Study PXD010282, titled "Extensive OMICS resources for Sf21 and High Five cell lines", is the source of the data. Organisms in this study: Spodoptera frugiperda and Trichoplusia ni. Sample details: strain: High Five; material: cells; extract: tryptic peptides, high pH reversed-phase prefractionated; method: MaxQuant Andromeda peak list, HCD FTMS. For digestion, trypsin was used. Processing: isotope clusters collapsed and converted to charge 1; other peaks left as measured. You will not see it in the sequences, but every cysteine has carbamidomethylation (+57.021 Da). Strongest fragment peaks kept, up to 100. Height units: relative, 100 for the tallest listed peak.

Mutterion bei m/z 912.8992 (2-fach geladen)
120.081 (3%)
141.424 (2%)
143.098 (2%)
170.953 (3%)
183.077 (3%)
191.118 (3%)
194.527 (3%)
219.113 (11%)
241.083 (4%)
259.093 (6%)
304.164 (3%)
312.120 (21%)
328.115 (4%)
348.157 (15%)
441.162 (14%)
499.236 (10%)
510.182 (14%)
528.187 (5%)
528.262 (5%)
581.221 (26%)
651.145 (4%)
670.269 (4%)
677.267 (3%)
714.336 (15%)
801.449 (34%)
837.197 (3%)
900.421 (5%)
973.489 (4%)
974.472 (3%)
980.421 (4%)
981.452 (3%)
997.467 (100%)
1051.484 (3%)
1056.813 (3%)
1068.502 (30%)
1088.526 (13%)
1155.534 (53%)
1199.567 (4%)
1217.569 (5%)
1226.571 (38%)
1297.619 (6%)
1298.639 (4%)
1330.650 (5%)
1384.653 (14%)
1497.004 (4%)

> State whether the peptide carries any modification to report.
Yes, the peptide has cyclisation to pyroglutamate on the N-terminus.

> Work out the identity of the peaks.
304.164 y2 +ER
714.336 y5 +WSH
900.421 y6 +W
997.467 y7 +P
1068.502 y8 +A
1155.534 y9 +S
1226.571 y10 +A
1297.619 y11 +A
1384.653 y12 +S
183.077 b2 +[-17.0265]-QA
312.120 b3 +E
441.162 b4 +E
670.269 b7 +SAA
1051.484 y8-NH3
510.182 b5-H2O
581.221 b6-H2O
241.083 EE-H2O internal
259.093 EE internal

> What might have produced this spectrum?
1) [-17.0265]-QAEESAASAPWWSHER, 0.99

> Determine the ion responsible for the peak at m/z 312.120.
Ion b3 is the peak at m/z 312.120: the first 3 residues (QAE), charge 1+.

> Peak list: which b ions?
b2, b3, b4 and b7.